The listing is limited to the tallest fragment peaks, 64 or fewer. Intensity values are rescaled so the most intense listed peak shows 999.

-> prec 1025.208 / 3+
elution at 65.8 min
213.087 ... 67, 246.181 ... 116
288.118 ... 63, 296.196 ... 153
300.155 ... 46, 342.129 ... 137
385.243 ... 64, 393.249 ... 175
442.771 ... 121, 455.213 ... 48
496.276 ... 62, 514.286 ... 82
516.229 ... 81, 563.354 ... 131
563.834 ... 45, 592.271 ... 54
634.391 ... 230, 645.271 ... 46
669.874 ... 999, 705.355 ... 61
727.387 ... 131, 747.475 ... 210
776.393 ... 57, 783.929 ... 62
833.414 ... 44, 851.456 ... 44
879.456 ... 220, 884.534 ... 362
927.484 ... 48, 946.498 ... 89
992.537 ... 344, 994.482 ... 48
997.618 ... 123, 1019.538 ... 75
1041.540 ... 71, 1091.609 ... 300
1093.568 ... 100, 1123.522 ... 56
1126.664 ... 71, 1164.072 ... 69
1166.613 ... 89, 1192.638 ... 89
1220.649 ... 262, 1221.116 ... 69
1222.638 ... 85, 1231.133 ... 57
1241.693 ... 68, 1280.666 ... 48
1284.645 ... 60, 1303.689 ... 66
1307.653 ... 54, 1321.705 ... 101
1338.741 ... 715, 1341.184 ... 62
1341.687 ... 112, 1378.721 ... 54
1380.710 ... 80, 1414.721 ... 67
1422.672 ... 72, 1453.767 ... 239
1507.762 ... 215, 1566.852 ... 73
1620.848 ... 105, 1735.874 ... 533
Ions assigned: y2 (246.18), y3 (393.25), y5 (563.35), y6 (634.39), y7 (747.48), y8 (884.53), y8(2+) (442.77), y9 (997.62), y10 (1126.66), y10(2+) (563.83), y11 (1241.69), y12 (1338.74), y12(2+) (669.87), y13 (1453.77), y13(2+) (727.39), y14 (1566.85), y14(2+) (783.93), y17(2+) (927.48), y19(2+) (1041.54), y21(2+) (1166.61), y22(2+) (1231.13), y23(2+) (1280.67), y25(2+) (1380.71), b4 (385.24), b5 (514.29), b8 (879.46), b9 (992.54), b10 (1091.61), b11 (1220.65), b12 (1321.71), b13 (1378.72), b14 (1507.76), b15 (1620.85), b16 (1735.87), b21(2+) (1164.07), b24(2+) (1284.65), b25(2+) (1341.18), b26(2+) (1414.72), b3-H2O (296.20), b5-H2O (496.28), b12-H2O (1303.69), a8 (851.46), precursor-NH3(3+) (1019.54), internal DP (213.09), internal ETG (288.12), internal AEV (300.16), internal PDE (342.13), internal ELDP (455.21), internal PDEIH (592.27), internal PDEIHL (705.36), b25(2+) iso1 (1341.69)
Best match: VTIAEVEHIVETGELDPDEIHLAGIFVK
Probability correct: 99%
Could also be: n/a
Modifications: none
Intensity explained: 90%
Cleavages seen: 24 of 27
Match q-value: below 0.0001
Species: Cupriavidus necator
Precursor neutral mass: 3072.602 Da
Residues whose order the peaks leave open: V1-I3, V27-K28

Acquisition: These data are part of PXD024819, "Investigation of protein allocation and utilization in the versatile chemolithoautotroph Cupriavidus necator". The specimen is from Cupriavidus necator H16. Experimental condition: strain: H16 (DSM 428); genome: GCA_000009285.2; material: whole cells; setting: chemostat steady state; medium: minimal medium, ammonium limitation (fructose carbon source); dilution rate: 0.20 per hour. Digestion of the proteins employed trypsin. Instrument and fragmentation method: Q Exactive HF, HCD.